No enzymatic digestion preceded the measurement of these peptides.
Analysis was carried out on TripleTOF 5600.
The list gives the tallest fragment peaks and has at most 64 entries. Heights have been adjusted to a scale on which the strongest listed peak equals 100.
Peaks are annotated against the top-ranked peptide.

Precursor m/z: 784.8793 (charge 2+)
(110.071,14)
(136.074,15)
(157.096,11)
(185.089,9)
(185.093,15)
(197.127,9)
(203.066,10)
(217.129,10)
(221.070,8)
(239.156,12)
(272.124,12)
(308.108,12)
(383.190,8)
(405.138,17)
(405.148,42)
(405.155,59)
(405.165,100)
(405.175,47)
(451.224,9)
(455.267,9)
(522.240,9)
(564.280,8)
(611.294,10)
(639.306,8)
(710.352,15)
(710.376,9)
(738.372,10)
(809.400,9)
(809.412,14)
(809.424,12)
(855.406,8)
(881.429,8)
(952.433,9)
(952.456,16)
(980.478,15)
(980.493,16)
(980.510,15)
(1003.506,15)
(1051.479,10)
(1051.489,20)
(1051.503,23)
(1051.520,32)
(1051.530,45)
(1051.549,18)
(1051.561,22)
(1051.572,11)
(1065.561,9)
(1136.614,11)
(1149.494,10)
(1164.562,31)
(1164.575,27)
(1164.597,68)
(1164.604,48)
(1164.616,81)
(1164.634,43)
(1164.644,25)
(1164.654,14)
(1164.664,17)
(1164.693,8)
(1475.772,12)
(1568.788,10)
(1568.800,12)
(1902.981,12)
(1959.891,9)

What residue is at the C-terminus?
D, that is, aspartate.

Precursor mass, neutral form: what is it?
1567.744 Da [(m/z − 1.00728) × 2].

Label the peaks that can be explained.
308.108  y3
405.165  y4
197.127  b2
738.372  b6
809.412  b7
980.478  b9
1051.503  b10
1164.597  b11
203.066  y2-H2O
710.376  a6
272.124  internal PSS
639.306  internal PFWAH
110.071  H immonium

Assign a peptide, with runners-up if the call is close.
VPFWAHAGNAIPSSD
Match probability: 99%

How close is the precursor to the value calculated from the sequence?
Error +1.3 ppm vs. calculated m/z 784.8782.

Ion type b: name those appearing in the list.
b2, b6, b7, b9, b10 and b11.

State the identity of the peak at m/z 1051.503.
The m/z 1051.503 peak is b10, meaning the first 10 residues (VPFWAHAGNA), charge 1+.

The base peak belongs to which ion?
The peak at m/z 405.165 is the ion y4, which here means the last 4 residues (PSSD), charge 1+.